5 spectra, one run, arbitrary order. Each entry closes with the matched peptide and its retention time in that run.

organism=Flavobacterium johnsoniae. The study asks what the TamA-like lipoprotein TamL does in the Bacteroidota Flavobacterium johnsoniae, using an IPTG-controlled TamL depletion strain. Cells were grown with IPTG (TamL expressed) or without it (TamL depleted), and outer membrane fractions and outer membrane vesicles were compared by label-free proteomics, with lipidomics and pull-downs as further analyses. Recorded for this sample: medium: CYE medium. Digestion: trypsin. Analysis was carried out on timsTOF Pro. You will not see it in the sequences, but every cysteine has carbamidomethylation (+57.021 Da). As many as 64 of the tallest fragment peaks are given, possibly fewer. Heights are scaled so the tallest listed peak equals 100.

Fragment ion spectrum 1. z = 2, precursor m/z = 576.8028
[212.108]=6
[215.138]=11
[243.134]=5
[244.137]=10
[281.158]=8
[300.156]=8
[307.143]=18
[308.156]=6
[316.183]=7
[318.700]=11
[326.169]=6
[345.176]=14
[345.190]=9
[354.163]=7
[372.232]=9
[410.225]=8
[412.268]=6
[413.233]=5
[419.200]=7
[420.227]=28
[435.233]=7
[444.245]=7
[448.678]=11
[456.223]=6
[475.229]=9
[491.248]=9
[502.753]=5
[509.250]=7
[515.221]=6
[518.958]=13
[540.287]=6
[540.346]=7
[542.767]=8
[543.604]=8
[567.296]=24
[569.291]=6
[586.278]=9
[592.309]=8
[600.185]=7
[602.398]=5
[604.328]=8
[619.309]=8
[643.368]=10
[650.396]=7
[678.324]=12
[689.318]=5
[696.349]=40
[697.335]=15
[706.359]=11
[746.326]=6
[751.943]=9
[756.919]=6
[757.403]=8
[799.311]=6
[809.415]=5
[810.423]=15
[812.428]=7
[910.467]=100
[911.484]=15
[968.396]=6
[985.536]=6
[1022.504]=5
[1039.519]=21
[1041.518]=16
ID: IETLEFICK - firm
Assigned peaks:
307.143  y2+
420.227  y3+
567.296  y4+
809.415  y6+
910.467  y7+
1039.519  y8+
243.134  b2+
678.324  y5-H2O+
326.169  b3-H2O+
215.138  a2+
316.183  a3+
491.248  int. TLEF
Recorded at 62.2 min

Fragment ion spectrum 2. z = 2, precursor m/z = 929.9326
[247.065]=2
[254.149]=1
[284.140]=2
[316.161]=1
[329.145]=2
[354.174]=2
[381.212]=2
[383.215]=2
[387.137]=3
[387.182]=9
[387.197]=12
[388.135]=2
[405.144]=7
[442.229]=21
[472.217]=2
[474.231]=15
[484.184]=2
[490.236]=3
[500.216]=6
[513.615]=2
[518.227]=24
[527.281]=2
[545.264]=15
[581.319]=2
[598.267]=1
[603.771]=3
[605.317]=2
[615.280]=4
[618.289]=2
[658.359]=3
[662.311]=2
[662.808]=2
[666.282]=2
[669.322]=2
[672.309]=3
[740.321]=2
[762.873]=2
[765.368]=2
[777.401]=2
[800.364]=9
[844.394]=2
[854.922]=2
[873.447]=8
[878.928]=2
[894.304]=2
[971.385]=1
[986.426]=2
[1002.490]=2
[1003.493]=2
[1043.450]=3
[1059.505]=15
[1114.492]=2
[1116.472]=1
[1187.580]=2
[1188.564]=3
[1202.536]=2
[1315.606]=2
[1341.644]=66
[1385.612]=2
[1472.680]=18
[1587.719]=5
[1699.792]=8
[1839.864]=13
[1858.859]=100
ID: ASIDMPGQGEGASLASPDR - firm
Assigned peaks:
387.197  y3+
474.231  y4+
545.264  y5+
658.359  y6+
873.447  y9+
1002.490  y10+
1059.505  y11+
1187.580  y12+
1341.644  y14+
1587.719  y16+
387.182  b4+
518.227  b5+
615.280  b6+
672.309  b7+
800.364  b8+
986.426  b10+
1043.450  b11+
1114.492  b12+
1385.612  b15+
1472.680  b16+
662.311  y14-H2O++
662.808  y14-NH3++
254.149  b3-H2O+
500.216  b5-H2O+
490.236  a5+
1858.859  precursor+
Recorded at 49.9 min

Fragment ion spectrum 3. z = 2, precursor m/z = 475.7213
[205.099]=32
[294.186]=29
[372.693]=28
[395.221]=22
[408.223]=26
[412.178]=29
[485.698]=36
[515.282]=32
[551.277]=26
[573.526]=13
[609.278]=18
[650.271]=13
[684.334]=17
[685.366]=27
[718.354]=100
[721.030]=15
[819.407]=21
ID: MTFYNFK - good
Assigned peaks:
294.186  y2+
408.223  y3+
718.354  y5+
819.407  y6+
205.099  a2+
Recorded at 54.8 min

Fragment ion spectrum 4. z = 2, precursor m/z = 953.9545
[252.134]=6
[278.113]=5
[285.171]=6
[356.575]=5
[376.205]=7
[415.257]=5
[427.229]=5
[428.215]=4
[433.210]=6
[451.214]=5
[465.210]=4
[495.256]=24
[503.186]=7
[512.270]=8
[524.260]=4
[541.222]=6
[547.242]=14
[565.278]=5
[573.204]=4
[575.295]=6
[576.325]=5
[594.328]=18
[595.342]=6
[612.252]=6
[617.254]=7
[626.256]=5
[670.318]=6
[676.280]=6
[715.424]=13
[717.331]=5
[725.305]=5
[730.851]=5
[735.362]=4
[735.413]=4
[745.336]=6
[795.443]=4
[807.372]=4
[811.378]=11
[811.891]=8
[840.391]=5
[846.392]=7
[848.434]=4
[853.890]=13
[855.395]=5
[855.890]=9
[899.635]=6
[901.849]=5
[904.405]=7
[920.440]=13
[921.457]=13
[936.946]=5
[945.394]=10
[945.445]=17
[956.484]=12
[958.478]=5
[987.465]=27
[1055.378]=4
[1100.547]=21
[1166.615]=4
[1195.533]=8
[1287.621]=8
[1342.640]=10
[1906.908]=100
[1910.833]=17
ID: SLSYNNQIFDMVAYNK - firm
Assigned peaks:
495.256  y4+
594.328  y5+
840.391  y7+
987.465  y8+
1100.547  y9+
1342.640  y11+
853.890  y14++
451.214  b4+
807.372  b7+
920.440  b8+
433.210  b4-H2O+
547.242  b5-H2O+
945.445  precursor-NH3++
1906.908  precursor+
Recorded at 74.2 min

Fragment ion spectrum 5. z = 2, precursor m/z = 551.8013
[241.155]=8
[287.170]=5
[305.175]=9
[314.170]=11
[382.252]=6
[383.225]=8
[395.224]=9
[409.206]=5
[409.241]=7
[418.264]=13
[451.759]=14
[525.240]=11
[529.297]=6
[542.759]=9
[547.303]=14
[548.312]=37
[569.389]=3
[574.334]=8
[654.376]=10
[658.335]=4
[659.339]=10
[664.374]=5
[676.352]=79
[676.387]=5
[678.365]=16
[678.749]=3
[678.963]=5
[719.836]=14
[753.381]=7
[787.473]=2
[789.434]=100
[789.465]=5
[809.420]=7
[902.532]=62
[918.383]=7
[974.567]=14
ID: EAILEELTGK - firm
Assigned peaks:
418.264  y4+
547.303  y5+
676.352  y6+
789.434  y7+
395.224  y7++
902.532  y8+
451.759  y8++
314.170  b3+
287.170  y3-H2O+
529.297  y5-H2O+
658.335  y6-H2O+
409.241  b4-H2O+
Recorded at 66.6 min